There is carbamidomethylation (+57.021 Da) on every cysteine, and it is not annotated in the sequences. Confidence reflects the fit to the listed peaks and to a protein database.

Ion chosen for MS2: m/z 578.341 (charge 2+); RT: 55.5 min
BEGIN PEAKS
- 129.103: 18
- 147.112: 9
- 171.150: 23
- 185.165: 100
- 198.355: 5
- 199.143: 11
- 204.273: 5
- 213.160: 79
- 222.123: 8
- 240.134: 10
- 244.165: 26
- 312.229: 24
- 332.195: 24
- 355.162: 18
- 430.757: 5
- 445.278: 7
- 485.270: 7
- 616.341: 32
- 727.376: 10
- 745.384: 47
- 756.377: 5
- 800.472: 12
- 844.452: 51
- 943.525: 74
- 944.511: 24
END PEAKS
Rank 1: VIVVEGNIGAGK, probability 0.99
Molecular formula: C51H90N14O16; Theoretical neutral mass: 1154.6659 Da; Intensity explained: 80%; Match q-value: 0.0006; From protein: NADH dehydrogenase [ubiquinone] 1 alpha subcomplex subunit 10, mitochondrial (BV898_06801, A0A1W0WVE5); Position in protein: 83-94; Organism: Hypsibius exemplaris; Neutral mass: 1154.667 Da; Residues whose order the peaks leave open: V1-I2, G6-N7, G9-G11
Peaks accounted for:
ion	m/z
y1	147.112
y4	332.195
y5	445.278
y7	616.341
y8	745.384
y9	844.452
y10	943.525
b2	213.160
b3	312.229
y1-18	129.103
y8-18	727.376
a2	185.165
int VV-28	171.150
int VV	199.143

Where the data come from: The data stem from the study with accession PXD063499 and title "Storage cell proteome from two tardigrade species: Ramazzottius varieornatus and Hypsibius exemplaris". Organisms in this study: Ramazzottius varieornatus and Hypsibius exemplaris. Storage cells from 100 starved adults per replicate isolated in HBSS, filtered (35 µm), processed with iST kit (lysis, trypsin digestion); nanoLC C18 120 min gradient, Orbitrap Exploris 480 with FAIMS (CV -45/-60), DDA HCD. The sample: material: storage cells; treatment: starved 48 h. Protease: trypsin. How were the spectra acquired? On Orbitrap Exploris 480, using HCD.